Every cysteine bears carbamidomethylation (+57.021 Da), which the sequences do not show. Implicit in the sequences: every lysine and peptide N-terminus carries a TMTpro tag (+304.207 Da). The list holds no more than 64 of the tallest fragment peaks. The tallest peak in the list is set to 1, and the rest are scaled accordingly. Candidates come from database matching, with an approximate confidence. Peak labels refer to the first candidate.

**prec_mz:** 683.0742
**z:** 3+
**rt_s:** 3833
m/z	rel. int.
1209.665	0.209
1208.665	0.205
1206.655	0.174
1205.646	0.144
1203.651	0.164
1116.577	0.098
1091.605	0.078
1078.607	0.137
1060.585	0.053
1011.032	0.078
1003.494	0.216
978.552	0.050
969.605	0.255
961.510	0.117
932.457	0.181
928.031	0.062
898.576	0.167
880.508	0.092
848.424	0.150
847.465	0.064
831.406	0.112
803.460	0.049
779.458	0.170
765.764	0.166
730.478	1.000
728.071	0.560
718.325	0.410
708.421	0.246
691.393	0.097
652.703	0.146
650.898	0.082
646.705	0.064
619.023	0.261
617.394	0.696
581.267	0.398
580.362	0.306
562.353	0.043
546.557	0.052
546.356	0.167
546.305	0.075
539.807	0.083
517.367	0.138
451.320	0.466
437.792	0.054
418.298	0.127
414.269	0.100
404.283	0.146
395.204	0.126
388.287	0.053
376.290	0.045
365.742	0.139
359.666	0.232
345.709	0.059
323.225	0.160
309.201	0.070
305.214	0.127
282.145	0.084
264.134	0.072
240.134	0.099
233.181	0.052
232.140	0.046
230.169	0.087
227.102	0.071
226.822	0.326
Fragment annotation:
* 240.134 = internal PAA
* 305.214 = tag ion
* 345.709 = y3-H2O 2+
* 418.298 = b1
* 451.320 = y1
* 539.807 = y7 2+
* 546.356 = b2
* 562.353 = y2-H2O
* 580.362 = y2
* 617.394 = b3
* 691.393 = y3-NH3
* 708.421 = y3
* 730.478 = b4
* 779.458 = y4
* 880.508 = y5
* 898.576 = b6
* 969.605 = b7
* 1078.607 = y7
* 1203.651 = y9-NH3
Candidates:
1) LQALPAAPTTAQEK	99%
Molecular formula: C79[13C]14H157N19[15N]4O27
Precursor error: +1.8 ppm
Share of listed intensity explained: 42%
Cleavages seen: 11 of 13
Protein match: Macrolide export ATP-binding/permease protein MacB (macB, Q6MPX9)
Residues: 222-235
Order not shown by the fragments: P5-A6, P8-T9

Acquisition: Sample: Bdellovibrio bacteriovorus HD100. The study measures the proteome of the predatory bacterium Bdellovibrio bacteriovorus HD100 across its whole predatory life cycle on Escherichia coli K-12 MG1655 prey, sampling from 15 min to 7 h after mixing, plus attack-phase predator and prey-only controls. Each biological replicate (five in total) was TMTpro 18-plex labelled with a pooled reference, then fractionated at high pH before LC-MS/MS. The peptides come from proteins digested with trypsin. Instrument used: Orbitrap Fusion Lumos.